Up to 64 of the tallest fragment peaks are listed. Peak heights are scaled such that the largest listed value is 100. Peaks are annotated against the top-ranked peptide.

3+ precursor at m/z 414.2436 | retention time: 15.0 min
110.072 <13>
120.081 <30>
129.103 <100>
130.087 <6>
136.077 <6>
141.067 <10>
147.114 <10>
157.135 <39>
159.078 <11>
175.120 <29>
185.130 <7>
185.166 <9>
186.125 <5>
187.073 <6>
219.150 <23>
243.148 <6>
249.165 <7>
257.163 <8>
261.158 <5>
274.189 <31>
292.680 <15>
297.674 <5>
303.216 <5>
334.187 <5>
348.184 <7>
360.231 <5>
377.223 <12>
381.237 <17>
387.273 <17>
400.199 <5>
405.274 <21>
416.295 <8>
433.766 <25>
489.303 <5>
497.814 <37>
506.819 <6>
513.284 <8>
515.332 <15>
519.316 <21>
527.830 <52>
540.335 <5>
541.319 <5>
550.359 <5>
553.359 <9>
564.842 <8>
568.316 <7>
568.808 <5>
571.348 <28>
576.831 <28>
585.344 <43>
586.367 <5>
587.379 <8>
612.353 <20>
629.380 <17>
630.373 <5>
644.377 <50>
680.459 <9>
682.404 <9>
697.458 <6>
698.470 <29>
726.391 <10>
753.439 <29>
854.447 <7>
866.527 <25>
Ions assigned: {"527.830": "y9(2+)", "585.344": "y10(2+)", "274.189": "y2", "175.120": "y1", "576.831": "y10-NH3(2+)", "519.316": "y9-NH3(2+)", "612.353": "b6", "629.380": "y5", "387.273": "y3", "515.332": "y4", "159.078": "a2", "726.391": "b7", "513.284": "b5", "257.163": "y2-NH3", "854.447": "b8", "187.073": "b2", "297.674": "b6-H2O(2+)", "400.199": "b4"}
Peptide: ADGRLVNQIVR (0.99)
Modified residues: none
Elemental formula: C52H93N19O16
Precursor mass error: +3.4 ppm
Explained intensity: 33%
Cleavages seen: 9 of 10
Precursor neutral mass: 1239.709 Da
Residues the ladder does not order: G3-R4
Probably co-isolated: VFKLAEHLKR, 3+, precursor 414.26. Ions: y2 303.216, y4 553.359, y5 682.404, y6 753.439, y7 866.527

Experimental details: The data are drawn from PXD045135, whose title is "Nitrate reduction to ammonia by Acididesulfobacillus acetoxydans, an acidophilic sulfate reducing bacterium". This one is from Acididesulfobacillus acetoxydans. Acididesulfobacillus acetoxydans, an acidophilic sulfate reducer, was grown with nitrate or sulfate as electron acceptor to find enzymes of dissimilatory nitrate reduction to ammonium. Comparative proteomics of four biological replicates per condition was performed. Experimental condition: strain: DSM 29876; material: cells; medium: anoxic basal medium with glycerol and yeast extract; time: mid-exponential phase; treatment: sulfate as electron acceptor (20 mM sulfate). Protein digestion was performed with trypsin. MS/MS on Orbitrap Exploris 480, fragmentation by HCD.